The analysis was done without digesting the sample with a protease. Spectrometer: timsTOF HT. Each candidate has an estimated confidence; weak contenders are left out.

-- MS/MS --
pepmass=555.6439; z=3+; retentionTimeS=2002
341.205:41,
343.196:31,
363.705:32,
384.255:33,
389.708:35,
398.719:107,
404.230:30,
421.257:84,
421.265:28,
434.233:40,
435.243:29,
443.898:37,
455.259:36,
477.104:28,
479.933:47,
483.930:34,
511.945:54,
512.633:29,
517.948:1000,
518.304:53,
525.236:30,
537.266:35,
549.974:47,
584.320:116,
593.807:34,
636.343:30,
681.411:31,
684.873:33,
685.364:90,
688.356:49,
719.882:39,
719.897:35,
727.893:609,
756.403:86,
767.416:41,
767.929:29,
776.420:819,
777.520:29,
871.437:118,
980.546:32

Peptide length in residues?
Number of residues: 14.

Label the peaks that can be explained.
b6 2+: 341.205
y3-NH3: 404.230
y3: 421.257
b8 2+: 455.259
y13 3+: 517.948
p-NH3 3+: 549.974
y4: 584.320
b6: 681.411
y5: 685.364
y12 2+: 727.893
y6: 756.403
y13-H2O 2+: 767.416
y13 2+: 776.420
y7: 871.437
b9: 980.546

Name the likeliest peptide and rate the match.
LPSVRQIDATYVRF
Estimated probability: 0.99